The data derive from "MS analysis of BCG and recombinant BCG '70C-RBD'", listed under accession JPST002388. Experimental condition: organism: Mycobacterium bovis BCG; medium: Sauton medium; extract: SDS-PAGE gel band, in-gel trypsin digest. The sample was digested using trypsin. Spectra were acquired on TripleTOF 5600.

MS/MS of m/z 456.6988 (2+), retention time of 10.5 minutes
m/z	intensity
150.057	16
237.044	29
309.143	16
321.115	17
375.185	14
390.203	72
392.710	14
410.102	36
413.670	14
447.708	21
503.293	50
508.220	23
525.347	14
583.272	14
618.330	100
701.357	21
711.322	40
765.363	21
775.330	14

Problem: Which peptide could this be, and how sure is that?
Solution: M(ox)M(ox)DLSQR
Match confidence: secure, 99%

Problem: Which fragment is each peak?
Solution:
| m/z | ion |
|---|---|
| 618.330 | y5 |
| 390.203 | y3 |
| 503.293 | y4 |
| 410.102 | b3 |
| 701.357 | y6-CH4SO |
| 765.363 | y6 |

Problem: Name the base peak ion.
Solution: The ion observed at m/z 618.330 is y5. It represents the last 5 residues (DLSQR), charge 1+.

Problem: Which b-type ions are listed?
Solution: b3.